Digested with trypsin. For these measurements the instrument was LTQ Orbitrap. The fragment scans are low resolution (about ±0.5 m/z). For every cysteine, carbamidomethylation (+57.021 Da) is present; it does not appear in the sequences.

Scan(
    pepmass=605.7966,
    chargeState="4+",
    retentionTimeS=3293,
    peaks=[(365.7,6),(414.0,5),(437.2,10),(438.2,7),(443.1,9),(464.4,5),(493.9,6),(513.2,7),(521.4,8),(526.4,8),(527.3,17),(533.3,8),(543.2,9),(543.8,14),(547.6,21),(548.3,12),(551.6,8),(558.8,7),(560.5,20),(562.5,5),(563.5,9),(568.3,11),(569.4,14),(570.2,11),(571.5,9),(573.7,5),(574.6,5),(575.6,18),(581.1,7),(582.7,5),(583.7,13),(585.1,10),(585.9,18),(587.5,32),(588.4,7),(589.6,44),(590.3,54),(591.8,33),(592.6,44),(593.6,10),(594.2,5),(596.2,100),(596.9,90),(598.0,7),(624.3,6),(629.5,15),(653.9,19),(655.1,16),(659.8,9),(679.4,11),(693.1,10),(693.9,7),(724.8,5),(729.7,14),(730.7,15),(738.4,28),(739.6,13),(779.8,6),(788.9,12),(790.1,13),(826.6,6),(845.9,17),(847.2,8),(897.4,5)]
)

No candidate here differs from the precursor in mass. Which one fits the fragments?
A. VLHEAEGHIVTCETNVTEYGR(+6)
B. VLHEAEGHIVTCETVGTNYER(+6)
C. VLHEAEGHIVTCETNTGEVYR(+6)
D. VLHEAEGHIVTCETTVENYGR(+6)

C.

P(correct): 0.99
Peak identities:
mz,ion
738.4,b(13)++
845.9,b(15)++
629.5,y(5)
788.9,b(14)++
679.4,b(6)
437.2,b(8)++
543.2,b(10)++
493.9,b(9)++